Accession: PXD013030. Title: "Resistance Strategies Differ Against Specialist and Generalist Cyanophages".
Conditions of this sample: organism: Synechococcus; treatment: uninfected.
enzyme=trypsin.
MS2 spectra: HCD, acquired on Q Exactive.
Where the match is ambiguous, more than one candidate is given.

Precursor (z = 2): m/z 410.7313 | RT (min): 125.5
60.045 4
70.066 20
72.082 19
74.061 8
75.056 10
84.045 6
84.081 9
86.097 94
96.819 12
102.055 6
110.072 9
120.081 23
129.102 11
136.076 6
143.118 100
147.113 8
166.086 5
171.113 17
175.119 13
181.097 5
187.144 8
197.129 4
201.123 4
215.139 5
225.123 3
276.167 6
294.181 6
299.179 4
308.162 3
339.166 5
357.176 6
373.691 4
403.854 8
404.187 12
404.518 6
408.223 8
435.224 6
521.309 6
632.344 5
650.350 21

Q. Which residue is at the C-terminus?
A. Lysine, written K.

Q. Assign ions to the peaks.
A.
- 147.113: y(1) +K
- 294.181: y(2) +F
- 408.223: y(3) +N
- 521.309: y(4) +L
- 650.350: y(5) +E
- 171.113: b(2) +GI
- 129.102: y(1)-H2O
- 632.344: y(5)-H2O
- 143.118: a(2)
- 339.166: internal ELN-H2O
- 357.176: internal ELN
- 84.045: imm E-H2O
- 84.081: imm K-NH3
- 86.097: imm L/I
- 102.055: imm E
- 120.081: imm F

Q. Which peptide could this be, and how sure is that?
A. GIELNFK
Posterior probability: 99%

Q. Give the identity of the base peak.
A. The ion a(2) accounts for m/z 143.118: the first 2 residues (GI), charge 1+, minus CO.

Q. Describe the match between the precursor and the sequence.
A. From the calculated m/z, 410.7318, an error of -1.2 ppm follows.

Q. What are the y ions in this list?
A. y1, y2, y3, y4 and y5.

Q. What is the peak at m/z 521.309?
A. mz=521.309; ion=y(4); description=the last 4 residues (LNFK), charge 1+